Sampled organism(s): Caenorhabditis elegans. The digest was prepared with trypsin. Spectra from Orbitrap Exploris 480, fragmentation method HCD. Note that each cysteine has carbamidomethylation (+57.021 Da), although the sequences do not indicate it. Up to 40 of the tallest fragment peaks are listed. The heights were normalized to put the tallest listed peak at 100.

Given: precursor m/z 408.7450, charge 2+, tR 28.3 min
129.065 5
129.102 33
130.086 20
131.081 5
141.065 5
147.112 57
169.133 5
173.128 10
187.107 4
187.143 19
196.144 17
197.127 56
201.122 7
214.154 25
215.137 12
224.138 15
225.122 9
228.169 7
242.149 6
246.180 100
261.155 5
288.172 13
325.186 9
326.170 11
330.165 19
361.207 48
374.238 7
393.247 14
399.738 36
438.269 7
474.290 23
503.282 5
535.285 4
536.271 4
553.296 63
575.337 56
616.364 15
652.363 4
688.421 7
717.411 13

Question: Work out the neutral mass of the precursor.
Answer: The neutral mass is 815.475 Da, from (m/z − 1.00728) × 2.

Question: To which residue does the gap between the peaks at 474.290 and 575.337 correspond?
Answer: The difference is 101.047, which corresponds to threonine (T), residue mass 101.048.

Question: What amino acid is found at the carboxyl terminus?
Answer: Lysine, written K.

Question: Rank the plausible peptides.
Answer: QLTIDVK
Certainty: confident

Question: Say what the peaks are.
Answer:
* 147.112 = y1
* 246.180 = y2
* 361.207 = y3
* 474.290 = y4
* 575.337 = y5
* 288.172 = y5^2
* 688.421 = y6
* 242.149 = b2
* 129.102 = y1-H2O
* 130.086 = y1-NH3
* 228.169 = y2-H2O
* 224.138 = b2-H2O
* 225.122 = b2-NH3
* 325.186 = b3-H2O
* 326.170 = b3-NH3
* 438.269 = b4-H2O
* 553.296 = b5-H2O
* 652.363 = b6-H2O
* 214.154 = a2
* 399.738 = parent-H2O^2
* 187.143 = internal LT-CO
* 197.127 = internal LT-H2O
* 215.137 = internal LT
* 330.165 = internal TID

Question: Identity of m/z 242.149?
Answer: The m/z 242.149 peak is b2, meaning the first 2 residues (QL), charge 1+.

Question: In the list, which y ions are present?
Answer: y1, y2, y3, y4, y5 and y6.